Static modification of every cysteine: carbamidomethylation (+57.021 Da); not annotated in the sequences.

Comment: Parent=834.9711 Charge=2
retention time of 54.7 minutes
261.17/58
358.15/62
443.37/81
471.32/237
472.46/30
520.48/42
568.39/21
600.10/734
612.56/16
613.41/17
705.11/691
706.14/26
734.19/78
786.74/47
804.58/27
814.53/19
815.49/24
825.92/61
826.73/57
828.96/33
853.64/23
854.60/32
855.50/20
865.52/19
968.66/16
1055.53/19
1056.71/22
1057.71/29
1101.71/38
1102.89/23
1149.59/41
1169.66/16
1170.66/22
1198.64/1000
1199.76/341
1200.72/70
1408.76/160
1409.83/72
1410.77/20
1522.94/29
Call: PYPIPPSIGNLPYLK
Chance of being right: 99%
Modifications: none; Calculated monoisotopic mass: 1667.9287 Da; Precursor error: -0.6 ppm; Bonds covered: 8 of 14; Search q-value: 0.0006
Fragment assignments: y_11 1198.64; y_11^2 600.10; y_13^2 705.11; y_11+i 1199.76; b_4 471.32; y_13 1408.76; a_4 443.37; b_3 358.15; b_2 261.17; y_14^2 786.74; y_4 520.48; b_11 1149.59; y_10 1101.71; b_4+i 472.46; b_14 1522.94; y_7 804.58; y_10+i 1102.89; b_5 568.39; b_8 865.52

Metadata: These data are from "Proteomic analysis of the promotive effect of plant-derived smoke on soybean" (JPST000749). Experimental condition: organism: Glycine max (soybean). Proteolytic enzyme: trypsin. Mass spectrometer: LTQ Orbitrap. The fragment scans are low resolution (about ±0.5 m/z).